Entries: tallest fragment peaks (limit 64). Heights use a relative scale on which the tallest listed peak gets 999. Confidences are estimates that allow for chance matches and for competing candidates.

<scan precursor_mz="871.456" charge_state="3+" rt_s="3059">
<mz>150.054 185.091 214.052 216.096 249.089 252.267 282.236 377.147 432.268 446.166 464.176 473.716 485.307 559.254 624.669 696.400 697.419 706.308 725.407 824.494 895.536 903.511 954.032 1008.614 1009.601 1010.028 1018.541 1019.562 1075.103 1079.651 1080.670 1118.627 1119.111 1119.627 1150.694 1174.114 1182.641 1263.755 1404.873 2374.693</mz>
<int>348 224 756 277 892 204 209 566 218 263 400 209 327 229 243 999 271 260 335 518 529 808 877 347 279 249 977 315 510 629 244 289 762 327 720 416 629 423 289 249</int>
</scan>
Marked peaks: {"485.307": "y(4)", "696.400": "y(6)", "824.494": "y(7)", "895.536": "y(8)", "1008.614": "y(9)", "1079.651": "y(10)", "1150.694": "y(11)", "1263.755": "y(12)", "903.511": "y(17)²⁺", "954.032": "y(18)²⁺", "1018.541": "y(19)²⁺", "1075.103": "y(20)²⁺", "1118.627": "y(21)²⁺", "1182.641": "y(22)²⁺", "249.089": "b(2)", "377.147": "b(3)", "464.176": "b(4)", "706.308": "b(6)", "1010.028": "y(19)-NH3²⁺", "1174.114": "y(22)-NH3²⁺", "185.091": "b(2)-CH4SO", "446.166": "b(4)-H2O", "559.254": "b(5)-H2O", "216.096": "internal QS"}
Candidate peptides:
- TM(ox)QSLETGQEDILAALAKPNPQIK (99%)
Molecular formula: C112H190N30O39S | Monoisotopic mass: 2611.3527 Da | Bonds covered: 14 of 23 | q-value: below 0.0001 | Organism: Caenorhabditis elegans | Measured neutral mass: 2611.346 Da | Stretches of unproven order: T1-M2, G8-I12, P19-N20, P21-K24

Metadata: The sample is from Caenorhabditis elegans. Conditions of this sample: material: embryos; treatment: heat stress (26 °C); extract: GFP-Trap immunoprecipitation. The proteins were cleaved with trypsin. Run on Orbitrap Exploris 480, fragmented with HCD.